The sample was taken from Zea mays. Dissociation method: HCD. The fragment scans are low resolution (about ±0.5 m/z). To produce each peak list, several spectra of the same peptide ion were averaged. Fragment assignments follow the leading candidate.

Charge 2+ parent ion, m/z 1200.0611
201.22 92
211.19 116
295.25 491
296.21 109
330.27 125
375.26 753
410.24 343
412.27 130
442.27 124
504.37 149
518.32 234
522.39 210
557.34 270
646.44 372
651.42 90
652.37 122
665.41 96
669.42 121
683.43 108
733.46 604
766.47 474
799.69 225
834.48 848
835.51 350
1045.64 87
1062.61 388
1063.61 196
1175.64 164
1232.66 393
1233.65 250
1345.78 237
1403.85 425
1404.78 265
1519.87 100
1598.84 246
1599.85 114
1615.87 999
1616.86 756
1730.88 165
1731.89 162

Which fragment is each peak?
m/z 1615.87: y17
m/z 834.48: y9
m/z 1616.86: y17 13C
m/z 375.26: b3
m/z 733.46: y8
m/z 766.47: b6-H2O
m/z 1403.85: y15
m/z 1232.66: y13
m/z 1062.61: y11
m/z 646.44: y7
m/z 835.51: y9 13C
m/z 557.34: y6-H2O
m/z 1404.78: y15 13C
m/z 1233.65: y13 13C
m/z 1598.84: y17-NH3
m/z 518.32: y5
m/z 799.69: y17-H2O++
m/z 522.39: b4
m/z 1063.61: y11 13C
m/z 1730.88: y18
m/z 1175.64: y12
m/z 1731.89: y18 13C
m/z 504.37: b4-H2O
m/z 652.37: b5-NH3
m/z 669.42: b5
m/z 211.19: b2-NH3
m/z 1599.85: y17-NH3 13C
m/z 651.42: b5-H2O
m/z 1045.64: y11-NH3

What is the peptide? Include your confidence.
QVFFFDPDGNGLEVTSAGAGNEK (prob. 0.99)

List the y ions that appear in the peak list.
y5, y7, y8, y9, y11, y12, y13, y15, y17 and y18.

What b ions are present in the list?
b3, b4 and b5.

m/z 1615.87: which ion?
m/z: 1615.87 | Ion: y17 | Description: the last 17 residues (PDGNGLEVTSAGAGNEK), charge 1+

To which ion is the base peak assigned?
At m/z 1615.87 the ion is y17, which denotes the last 17 residues (PDGNGLEVTSAGAGNEK), charge 1+.